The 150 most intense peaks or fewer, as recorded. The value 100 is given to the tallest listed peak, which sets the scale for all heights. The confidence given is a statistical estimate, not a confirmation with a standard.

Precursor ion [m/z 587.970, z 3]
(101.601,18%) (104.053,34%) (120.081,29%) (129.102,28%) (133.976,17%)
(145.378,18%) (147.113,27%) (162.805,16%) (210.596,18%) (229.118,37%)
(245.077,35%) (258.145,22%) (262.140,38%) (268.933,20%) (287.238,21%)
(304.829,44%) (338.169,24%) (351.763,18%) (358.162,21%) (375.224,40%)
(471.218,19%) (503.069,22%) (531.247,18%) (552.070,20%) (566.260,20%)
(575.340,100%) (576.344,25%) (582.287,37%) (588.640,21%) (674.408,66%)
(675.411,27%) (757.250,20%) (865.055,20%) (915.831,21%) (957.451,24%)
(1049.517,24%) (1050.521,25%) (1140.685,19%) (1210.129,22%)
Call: EKENVIDEMVTVLDK (confident)
Mods: none | Elemental formula: C75H128N18O28S | Calculated monoisotopic mass: 1760.8866 Da | Intensity explained: 53% | Bonds covered: 8 of 14 | Protein: PTS system fructose-specific EIIABC component (fruA, P71012) | Species: Bacillus subtilis | Observed mass: 1760.888 Da
Fragment assignments:
147.113 y1+
262.140 y2+
375.224 y3+
575.340 y5+
674.408 y6+
1049.517 y9+
258.145 b2+
957.451 b8+
129.102 y1-H2O+
229.118 int. ID
245.077 int. DE
358.162 int. IDE
104.053 immonium M
576.344 y5+ isotope
675.411 y6+ isotope
1050.521 y9+ isotope

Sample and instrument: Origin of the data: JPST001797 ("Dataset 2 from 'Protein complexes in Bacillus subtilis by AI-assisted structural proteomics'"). This one is from Bacillus subtilis subsp. subtilis str. 168. Sample details: strain: 168; material: cell debris (insoluble fraction); treatment: in-cell crosslinking with DSSO; fraction: SCX 14. Digestion: trypsin. The instrument was Q Exactive HF.